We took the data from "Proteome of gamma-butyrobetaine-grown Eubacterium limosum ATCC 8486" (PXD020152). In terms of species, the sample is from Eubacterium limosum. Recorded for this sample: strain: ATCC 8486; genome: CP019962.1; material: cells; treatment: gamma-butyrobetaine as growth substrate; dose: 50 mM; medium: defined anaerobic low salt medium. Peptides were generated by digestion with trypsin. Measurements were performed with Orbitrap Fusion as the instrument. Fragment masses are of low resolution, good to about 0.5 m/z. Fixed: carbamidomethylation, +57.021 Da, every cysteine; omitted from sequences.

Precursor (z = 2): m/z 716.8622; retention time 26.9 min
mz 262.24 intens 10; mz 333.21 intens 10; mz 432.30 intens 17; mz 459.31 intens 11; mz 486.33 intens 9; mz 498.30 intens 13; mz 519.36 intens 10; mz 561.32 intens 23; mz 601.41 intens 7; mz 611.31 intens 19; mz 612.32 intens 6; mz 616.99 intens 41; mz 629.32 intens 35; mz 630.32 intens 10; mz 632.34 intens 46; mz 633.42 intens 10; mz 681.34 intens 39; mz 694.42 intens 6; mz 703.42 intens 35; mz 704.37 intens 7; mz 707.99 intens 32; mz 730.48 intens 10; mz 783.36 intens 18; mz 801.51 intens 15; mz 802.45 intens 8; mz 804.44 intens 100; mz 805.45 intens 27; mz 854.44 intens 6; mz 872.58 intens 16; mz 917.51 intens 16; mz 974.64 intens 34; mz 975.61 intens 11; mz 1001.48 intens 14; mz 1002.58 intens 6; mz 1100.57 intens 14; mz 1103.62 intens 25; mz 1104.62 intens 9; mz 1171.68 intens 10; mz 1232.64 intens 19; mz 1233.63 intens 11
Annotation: {"262.24": "y2 +DK", "333.21": "y3 +A", "432.30": "y4 +V", "561.32": "y5 +E", "632.34": "y6 +A", "703.42": "y7 +A", "804.44": "y8 +T", "917.51": "y9 +I", "974.64": "y10 +G", "1103.62": "y11 +E", "1232.64": "y12 +E", "616.99": "y12^2", "629.32": "b6", "730.48": "b7 +T", "801.51": "b8 +A", "872.58": "b9 +A", "1001.48": "b10 +E", "1100.57": "b11 +V", "1171.68": "b12 +A", "498.30": "b5-18", "611.31": "b6-18", "783.36": "b8-18", "854.44": "b9-18", "601.41": "a6", "459.31": "b4 or y9^2", "707.99": "p-18^2", "630.32": "b6+i", "633.42": "y6+i", "704.37": "y7+i", "802.45": "b8+i", "805.45": "y8+i", "975.61": "y10+i", "1002.58": "b10+i", "1104.62": "y11+i", "1233.63": "y12+i"}
Possible peptides: {"SIEEGITAAEVADK": "near certain"}
Mods: none; Formula: C60H101N15O25; Mass error: +0.4 ppm; Share of listed intensity explained: 91%; Cleavages seen: 11 of 13; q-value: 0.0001; Organism: Eubacterium limosum; Order not fixed by the main ion series: S1-I2, D13-K14